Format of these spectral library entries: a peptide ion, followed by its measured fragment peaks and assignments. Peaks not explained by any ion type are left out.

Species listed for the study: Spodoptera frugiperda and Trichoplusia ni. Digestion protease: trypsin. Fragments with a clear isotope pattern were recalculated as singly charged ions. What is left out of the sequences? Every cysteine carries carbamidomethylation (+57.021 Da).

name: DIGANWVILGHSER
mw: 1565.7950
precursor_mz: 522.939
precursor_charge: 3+
peak_list:
  110.0714: 56  # H immonium
  129.0658: 43  # internal GA
  159.0914: 179  # W immonium
  175.1187: 96  # y1
  195.0887: 19  # internal GH
  199.1802: 25  # internal IL-CO
  201.1231: 1000  # a2
  227.1747: 22  # internal IL
  229.1179: 91  # b2
  243.1085: 97  # internal GAN
  273.1346: 65  # internal NW-CO
  284.1962: 22  # internal ILG
  286.1391: 34  # b3
  301.1290: 55  # internal NW
  372.1653: 29  # internal ANW
  391.1931: 46  # y3
  400.1963: 29  # internal NWV
  429.1874: 46  # internal GANW
  511.2285: 48  # y4-NH3
  528.2528: 79  # y4
  568.2470: 17  # y5-NH3
  585.2728: 238  # y5
  698.3564: 261  # y6
  794.4202: 19  # y7-NH3
  811.4401: 400  # y7
  910.5081: 224  # y8
  1096.5865: 43  # y9
Match probability: 0.99

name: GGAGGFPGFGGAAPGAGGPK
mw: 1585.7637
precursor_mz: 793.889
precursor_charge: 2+
peak_list:
  120.0809: 316  # F immonium
  129.1023: 51  # y1-H2O
  155.0814: 241  # internal PG
  186.0876: 56  # b3
  243.1090: 49  # b4
  244.1656: 61  # y2
  272.1352: 103  # a5
  300.1303: 171  # b5
  301.1867: 59  # y3
  302.1498: 102  # internal GFP
  340.1609: 57  # internal PGAGG
  358.2084: 116  # y4
  359.1713: 62  # internal GGFP
  419.2030: 292  # a6
  429.1879: 221  # b6-H2O
  429.2449: 50  # y5
  447.1989: 59  # b6
  487.2278: 72  # internal PGFGGA
  583.3207: 1000  # y7
  654.3575: 203  # y8
  725.3944: 58  # y9
  782.4153: 106  # y10
  986.5054: 126  # y12
  1043.5247: 204  # y13
  1140.5785: 938  # y14
Match probability: 0.99